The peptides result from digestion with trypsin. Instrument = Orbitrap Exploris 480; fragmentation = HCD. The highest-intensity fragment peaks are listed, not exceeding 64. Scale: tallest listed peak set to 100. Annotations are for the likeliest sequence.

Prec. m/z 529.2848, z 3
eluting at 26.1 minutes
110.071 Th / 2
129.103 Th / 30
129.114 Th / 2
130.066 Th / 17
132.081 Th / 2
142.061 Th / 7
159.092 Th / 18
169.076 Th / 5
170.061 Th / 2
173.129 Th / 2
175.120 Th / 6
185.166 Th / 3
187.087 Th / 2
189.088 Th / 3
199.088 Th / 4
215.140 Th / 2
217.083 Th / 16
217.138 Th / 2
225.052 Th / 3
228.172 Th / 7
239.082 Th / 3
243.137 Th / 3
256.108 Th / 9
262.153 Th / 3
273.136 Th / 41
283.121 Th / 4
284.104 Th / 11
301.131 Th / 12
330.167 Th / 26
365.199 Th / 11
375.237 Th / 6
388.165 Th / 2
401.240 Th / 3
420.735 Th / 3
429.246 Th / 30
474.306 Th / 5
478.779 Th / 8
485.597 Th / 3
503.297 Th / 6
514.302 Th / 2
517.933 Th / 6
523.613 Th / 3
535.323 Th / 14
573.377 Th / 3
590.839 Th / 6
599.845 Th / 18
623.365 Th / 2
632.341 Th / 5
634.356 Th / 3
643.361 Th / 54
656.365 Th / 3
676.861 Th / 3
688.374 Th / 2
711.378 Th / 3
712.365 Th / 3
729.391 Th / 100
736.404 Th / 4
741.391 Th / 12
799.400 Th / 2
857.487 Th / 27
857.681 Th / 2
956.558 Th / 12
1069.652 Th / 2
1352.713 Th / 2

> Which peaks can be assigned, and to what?
immonium R: 129.11
immonium W: 159.09
y1: 175.12
int SE-CO: 189.09
int EL-CO: 215.14
int SE: 217.08
int VK: 228.17
int EL: 243.14
y2: 262.15
a2: 273.14
b2-H2O: 283.12
b2-NH3: 284.10
b2: 301.13
int SEL: 330.17
y6²⁺: 365.20
y3: 375.24
b3: 388.17
y7-NH3²⁺: 420.74
y7²⁺: 429.25
y8²⁺: 478.78
y4: 503.30
parent-NH3³⁺: 523.61
y9²⁺: 535.32
y10-H2O²⁺: 590.84
y10²⁺: 599.85
y5: 632.34
y11-H2O²⁺: 634.36
y11²⁺: 643.36
y6-H2O: 711.38
y6-NH3: 712.37
y6: 729.39
y12²⁺: 736.40
y7: 857.49
y8: 956.56
y9: 1069.65

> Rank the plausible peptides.
1) NWSELVKPEQISR (prob. 99%)

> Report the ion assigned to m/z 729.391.
m/z: 729.391 | Ion: y6 | Description: the last 6 residues (PEQISR), charge 1+